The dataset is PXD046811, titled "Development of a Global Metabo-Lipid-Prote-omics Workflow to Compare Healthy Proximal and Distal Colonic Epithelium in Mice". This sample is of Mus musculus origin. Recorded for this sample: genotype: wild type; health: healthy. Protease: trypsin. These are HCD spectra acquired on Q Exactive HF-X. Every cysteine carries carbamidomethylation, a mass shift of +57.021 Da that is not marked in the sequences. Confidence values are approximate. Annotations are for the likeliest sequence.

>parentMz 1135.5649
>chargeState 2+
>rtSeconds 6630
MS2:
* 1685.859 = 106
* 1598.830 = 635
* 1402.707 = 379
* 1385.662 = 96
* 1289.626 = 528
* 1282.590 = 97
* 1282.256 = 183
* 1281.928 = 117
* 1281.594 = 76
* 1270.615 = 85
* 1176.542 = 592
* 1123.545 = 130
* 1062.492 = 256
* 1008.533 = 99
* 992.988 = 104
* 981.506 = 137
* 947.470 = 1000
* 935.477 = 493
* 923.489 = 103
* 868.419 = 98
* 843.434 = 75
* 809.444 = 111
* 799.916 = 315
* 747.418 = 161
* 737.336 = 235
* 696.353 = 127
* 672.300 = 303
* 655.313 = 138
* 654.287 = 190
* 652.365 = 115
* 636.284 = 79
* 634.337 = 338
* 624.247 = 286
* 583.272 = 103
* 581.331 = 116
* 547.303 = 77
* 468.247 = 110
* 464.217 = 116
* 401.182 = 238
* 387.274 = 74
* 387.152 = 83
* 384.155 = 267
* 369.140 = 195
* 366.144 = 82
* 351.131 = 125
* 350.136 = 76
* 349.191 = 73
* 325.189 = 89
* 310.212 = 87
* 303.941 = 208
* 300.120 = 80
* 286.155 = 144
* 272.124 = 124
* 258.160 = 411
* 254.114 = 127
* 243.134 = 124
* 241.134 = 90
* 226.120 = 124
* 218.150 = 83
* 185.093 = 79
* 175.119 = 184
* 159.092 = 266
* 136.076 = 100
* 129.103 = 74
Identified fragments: {"y2": 218.150, "y3": 349.191, "y4": 464.217, "y5": 624.247, "y6": 737.336, "y8": 947.470, "y9": 1062.492, "y10": 1176.542, "y11": 1289.626, "y12": 1402.707, "y14": 1598.830, "y14^2": 799.916, "y15": 1685.859, "y15^2": 843.434, "y17^2": 935.477, "y18^2": 992.988, "b2": 286.155, "b3": 401.182, "b6": 672.300, "b8": 868.419, "b9": 981.506, "y1-18": 129.103, "b6-18": 654.287, "a2": 258.160, "PS internal": 185.093, "PSS-18 internal": 254.114, "PSS internal": 272.124, "DPS internal": 300.120, "PVL internal": 310.212, "DPSS internal": 387.152, "PSSPV internal": 468.247, "PSSPVL internal": 581.331, "PVLLND internal": 652.365, "imm(W)": 159.092}
Interpretation: WVDPSSPVLLNDPILCDMAK
Probability correct: 99%
Mods: only the fixed ones
Chemical formula: C101H160N24O31S2
Theoretical neutral mass: 2269.1123 Da
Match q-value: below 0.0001
Source protein: Aldo-keto reductase family 1, member C19 (Akr1c19, G3X9Y6)
Neutral mass: 2269.115 Da